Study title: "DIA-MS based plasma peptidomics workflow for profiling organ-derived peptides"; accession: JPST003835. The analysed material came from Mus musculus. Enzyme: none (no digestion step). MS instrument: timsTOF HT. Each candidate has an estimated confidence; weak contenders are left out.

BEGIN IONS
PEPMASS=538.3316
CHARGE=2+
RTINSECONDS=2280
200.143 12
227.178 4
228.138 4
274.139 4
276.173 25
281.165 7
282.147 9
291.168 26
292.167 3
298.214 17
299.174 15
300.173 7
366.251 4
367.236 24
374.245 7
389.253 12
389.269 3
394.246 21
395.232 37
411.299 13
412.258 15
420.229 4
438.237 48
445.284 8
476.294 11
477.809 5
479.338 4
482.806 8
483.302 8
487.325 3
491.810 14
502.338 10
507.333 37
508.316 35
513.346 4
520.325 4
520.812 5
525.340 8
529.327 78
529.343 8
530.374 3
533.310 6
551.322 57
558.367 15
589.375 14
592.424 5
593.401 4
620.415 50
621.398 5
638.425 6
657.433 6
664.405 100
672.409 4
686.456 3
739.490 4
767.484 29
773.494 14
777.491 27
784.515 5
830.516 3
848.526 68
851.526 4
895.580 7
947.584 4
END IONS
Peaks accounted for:
291.17  y3
438.24  y4
551.32  y5
664.41  y6
777.49  y7
389.25  y7++
848.53  y8
947.58  y9
228.14  b2
299.17  b3
412.26  b4
525.34  b5
638.43  b6
274.14  y3-NH3
420.23  y4-H2O
533.31  y5-H2O
830.52  y8-H2O
281.17  b3-H2O
282.15  b3-NH3
394.25  b4-H2O
395.23  b4-NH3
507.33  b5-H2O
508.32  b5-NH3
620.42  b6-H2O
621.40  b6-NH3
767.48  b7-H2O
895.58  b8-H2O
491.81  b9-H2O++
200.14  a2
529.33  prec-H2O++
227.18  int IL
276.17  int FK
298.21  int AIL
374.25  int LLF
411.30  int AILL
502.34  int LLFK
What it could be:
1. QVAILLFKSG	0.99
Error: +4.6 ppm | Explained intensity: 81% | Bond coverage: 7 of 9 | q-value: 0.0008 | Precursor neutral mass: 1074.649 Da